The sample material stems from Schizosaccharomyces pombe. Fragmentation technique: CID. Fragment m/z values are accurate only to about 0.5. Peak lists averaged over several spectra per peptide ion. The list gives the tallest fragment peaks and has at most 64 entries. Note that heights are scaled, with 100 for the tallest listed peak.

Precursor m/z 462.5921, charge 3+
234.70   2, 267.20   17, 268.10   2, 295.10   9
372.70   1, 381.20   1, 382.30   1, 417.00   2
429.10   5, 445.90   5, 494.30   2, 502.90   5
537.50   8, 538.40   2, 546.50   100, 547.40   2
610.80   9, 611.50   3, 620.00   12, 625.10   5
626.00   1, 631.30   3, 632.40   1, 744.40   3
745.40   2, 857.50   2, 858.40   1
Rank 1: FFSFILHIFSK
Estimated confidence: 0.99
Modified residues: none; Chemical formula: C72H100N14O14; Calculated monoisotopic mass: 1384.7543 Da; Intensity explained: 86%; Organism: Schizosaccharomyces pombe; Residues whose order the peaks leave open: H7-I8, F9-K11
Marked peaks: a2 (267.20) | b2 (295.10) | y3 (381.20) | y7++ (429.10) | y8++ (502.90) | y9-H2O++ (537.50) | y9++ (546.50) | y10-H2O++ (610.80) | y10++ (620.00) | y5 (631.30) | y5 iso1 (632.40) | y6 (744.40) | y6 iso1 (745.40) | y7 (857.50)